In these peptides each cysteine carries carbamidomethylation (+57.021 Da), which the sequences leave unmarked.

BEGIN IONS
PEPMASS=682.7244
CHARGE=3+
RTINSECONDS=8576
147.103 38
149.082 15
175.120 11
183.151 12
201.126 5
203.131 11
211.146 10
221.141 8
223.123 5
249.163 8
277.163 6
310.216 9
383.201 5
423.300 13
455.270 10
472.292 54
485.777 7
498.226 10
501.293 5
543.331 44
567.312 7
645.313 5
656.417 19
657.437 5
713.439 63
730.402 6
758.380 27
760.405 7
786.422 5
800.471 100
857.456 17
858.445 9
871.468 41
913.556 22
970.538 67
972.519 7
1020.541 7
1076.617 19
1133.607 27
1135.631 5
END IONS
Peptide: LPPSTDFIVYLSGLAPSIR - very strong
Chemical formula: C96H152N22O27
Calculated mass: 2045.1197 Da
Cleavages seen: 11 of 18
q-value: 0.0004
Source protein: Tenascin (TNC, P24821)
Position in protein: 1498-1516
Measured neutral mass: 2045.151 Da
Termini: one end was not made by the enzyme
Annotation: 175.120 [y1+]; 472.292 [y4+]; 543.331 [y5+]; 656.417 [y6+]; 713.439 [y7+]; 800.471 [y8+]; 913.556 [y9+]; 1076.617 [y10+]; 211.146 [b2+]; 758.380 [b7+]; 871.468 [b8+]; 970.538 [b9+]; 1133.607 [b10+]; 455.270 [y4-NH3+]; 183.151 [a2+]; 201.126 [LS internal]; 498.226 [PPSTD internal]

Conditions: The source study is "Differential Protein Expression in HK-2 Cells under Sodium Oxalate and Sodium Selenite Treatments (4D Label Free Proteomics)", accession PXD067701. This sample is of Homo sapiens origin. Recorded for this sample: strain: HK-2; material: cells; treatment: sodium oxalate. The proteins underwent trypsin digestion. The mass spectrometer used was Q Exactive, with HCD as the fragmentation method.